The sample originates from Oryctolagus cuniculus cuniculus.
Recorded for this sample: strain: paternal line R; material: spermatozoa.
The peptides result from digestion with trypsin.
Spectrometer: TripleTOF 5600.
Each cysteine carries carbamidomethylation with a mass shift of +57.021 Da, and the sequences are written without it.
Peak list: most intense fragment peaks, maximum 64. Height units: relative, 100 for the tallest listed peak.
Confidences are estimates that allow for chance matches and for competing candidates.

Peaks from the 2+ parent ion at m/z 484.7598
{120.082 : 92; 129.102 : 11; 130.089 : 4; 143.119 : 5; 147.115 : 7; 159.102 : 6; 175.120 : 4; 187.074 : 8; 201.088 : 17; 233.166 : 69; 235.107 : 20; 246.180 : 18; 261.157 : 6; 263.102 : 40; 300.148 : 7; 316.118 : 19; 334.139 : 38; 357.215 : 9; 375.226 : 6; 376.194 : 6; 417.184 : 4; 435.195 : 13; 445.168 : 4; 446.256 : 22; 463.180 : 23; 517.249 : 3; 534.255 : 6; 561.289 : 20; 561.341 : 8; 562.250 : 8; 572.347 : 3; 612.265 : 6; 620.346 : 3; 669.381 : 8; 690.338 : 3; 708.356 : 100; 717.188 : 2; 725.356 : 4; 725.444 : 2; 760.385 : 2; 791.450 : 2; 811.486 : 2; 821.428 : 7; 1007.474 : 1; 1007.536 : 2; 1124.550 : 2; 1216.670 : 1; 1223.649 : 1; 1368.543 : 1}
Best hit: FIFDAEVK (0.99)
Modifications: none
Error: +3.7 ppm
Matched intensity: 77%
Cleavages seen: 7 of 7
Precursor neutral mass: 967.505 Da
Residues whose order the peaks leave open: none
Peak assignments: y1 at 147.115 | y2 at 246.180 | y3 at 375.226 | y4 at 446.256 | y5 at 561.289 | y6 at 708.356 | y7 at 821.428 | b2 at 261.157 | y1-18 at 129.102 | y3-18 at 357.215 | y6-18 at 690.338 | a2 at 233.166 | int(AE) at 201.088 | int(FD-28) at 235.107 | int(FD) at 263.102 | int(FDA) at 334.139 | int(FDAE) at 463.180 | F immonium at 120.082